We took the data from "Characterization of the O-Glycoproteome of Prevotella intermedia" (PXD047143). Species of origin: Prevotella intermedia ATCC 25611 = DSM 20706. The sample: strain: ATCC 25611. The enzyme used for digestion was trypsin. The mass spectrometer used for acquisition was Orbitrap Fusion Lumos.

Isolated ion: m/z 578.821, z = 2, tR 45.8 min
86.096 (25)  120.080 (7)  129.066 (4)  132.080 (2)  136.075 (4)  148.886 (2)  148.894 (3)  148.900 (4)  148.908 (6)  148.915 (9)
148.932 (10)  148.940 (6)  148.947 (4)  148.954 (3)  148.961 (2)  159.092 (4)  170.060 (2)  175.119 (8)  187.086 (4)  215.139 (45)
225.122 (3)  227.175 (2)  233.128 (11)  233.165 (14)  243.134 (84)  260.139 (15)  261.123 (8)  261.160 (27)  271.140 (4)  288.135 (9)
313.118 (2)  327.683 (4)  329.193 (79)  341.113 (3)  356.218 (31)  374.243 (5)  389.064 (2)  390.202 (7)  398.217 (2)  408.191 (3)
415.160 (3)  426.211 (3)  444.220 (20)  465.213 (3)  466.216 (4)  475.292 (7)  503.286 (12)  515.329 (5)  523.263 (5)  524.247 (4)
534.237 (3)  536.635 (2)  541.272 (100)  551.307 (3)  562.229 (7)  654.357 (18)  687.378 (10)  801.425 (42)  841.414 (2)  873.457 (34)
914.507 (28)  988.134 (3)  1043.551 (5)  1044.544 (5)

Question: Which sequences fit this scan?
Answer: LEIFIPN(+0.98)GPR
Probability correct: 99%
Other possibilities: n/a

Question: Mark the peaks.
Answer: 175.119 -> y1, 329.193 -> y3, 444.220 -> y4, 541.272 -> y5, 271.140 -> y5 2+, 654.357 -> y6, 327.683 -> y6 2+, 801.425 -> y7, 914.507 -> y8, 1043.551 -> y9, 243.134 -> b2, 356.218 -> b3, 503.286 -> b4, 426.211 -> y4-H2O, 524.247 -> y5-NH3, 225.122 -> b2-H2O, 215.139 -> a2, 475.292 -> a4, 233.165 -> internal IF-CO, 261.160 -> internal IF, 374.243 -> internal IFI, 390.202 -> internal EIF, 86.096 -> imm(L/I), 120.080 -> imm(F)

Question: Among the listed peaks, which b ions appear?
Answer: b2, b3 and b4.

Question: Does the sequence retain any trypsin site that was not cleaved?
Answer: None were missed.

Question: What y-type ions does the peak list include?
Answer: y1, y3, y4, y5, y6, y7, y8 and y9.